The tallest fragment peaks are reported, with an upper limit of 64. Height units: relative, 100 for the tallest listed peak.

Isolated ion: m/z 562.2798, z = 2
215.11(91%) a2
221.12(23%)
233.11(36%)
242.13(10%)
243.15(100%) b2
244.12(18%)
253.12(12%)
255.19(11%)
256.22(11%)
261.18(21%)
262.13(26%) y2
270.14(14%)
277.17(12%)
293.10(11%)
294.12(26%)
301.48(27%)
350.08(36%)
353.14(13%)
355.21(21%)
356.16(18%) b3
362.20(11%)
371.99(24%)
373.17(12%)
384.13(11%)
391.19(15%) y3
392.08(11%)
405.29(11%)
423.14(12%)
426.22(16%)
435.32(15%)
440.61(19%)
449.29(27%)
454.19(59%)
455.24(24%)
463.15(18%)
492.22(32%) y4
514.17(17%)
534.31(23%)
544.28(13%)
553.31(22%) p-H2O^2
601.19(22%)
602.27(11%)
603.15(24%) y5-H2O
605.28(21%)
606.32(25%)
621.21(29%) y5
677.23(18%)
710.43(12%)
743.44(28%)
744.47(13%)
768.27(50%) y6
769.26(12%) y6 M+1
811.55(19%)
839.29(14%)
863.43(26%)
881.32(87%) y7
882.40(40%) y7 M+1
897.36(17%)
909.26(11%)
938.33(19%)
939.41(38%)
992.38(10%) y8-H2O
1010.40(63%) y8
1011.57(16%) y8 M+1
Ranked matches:
1) IELFETEDK | 99%
Modifications: none | Molecular formula: C50H78N10O19 | Calculated mass: 1122.5445 Da | Share of listed intensity explained: 41% | Neutral mass: 1122.545 Da | Residues whose order the peaks leave open: D8-K9

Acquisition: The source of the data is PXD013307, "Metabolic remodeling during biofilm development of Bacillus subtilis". The sample under study is from Bacillus subtilis subsp. subtilis NCIB 3610 = ATCC 6051 = DSM 10. Protein digestion was performed with trypsin. Fragmented by HCD. Fragments were measured at unit resolution, so match them within 0.5 m/z.